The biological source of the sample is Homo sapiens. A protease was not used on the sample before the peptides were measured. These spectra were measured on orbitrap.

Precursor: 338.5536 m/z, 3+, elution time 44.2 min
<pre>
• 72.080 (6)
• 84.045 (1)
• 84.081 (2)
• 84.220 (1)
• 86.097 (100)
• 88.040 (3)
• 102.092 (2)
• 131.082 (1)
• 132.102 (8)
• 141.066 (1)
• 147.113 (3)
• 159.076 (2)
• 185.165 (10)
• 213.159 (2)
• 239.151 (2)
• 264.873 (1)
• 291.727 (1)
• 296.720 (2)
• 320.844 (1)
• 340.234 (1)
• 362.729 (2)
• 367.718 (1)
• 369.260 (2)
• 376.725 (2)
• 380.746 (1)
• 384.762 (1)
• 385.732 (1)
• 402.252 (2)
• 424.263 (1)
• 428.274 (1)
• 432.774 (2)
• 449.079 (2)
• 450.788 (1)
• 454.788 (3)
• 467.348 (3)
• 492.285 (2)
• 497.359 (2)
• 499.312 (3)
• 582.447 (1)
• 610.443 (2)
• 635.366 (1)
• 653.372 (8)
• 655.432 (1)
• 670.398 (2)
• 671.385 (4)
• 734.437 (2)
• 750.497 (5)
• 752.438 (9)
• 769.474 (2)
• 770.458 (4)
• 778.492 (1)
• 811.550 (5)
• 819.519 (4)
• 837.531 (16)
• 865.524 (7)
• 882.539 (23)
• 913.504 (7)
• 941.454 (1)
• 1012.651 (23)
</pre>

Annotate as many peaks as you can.
y(1) +L (132.102); y(8)++ (450.788); b(2) +IV (213.159); b(3) +R (369.260); b(4) +K (497.359); b(5) +I (610.443); b(7)++ +GT (384.762); b(8) +N (882.539); b(5)-H2O++ (296.720); b(7)-H2O (750.497); b(8)-NH3 (865.524); b(8)-H2O++ (432.774); a(2) (185.165); a(5) (582.447); GT-CO internal (131.082); GT-H2O internal (141.066); GT internal (159.076); Imm-V (72.080); Imm-K-NH3 (84.081); Imm-L/I (86.097)

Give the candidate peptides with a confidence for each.
IVRKIGTNL
Probability: 0.99

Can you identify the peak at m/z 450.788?
m/z 450.788 is identified as y(8)++, representing the last 8 residues (VRKIGTNL), charge 2+.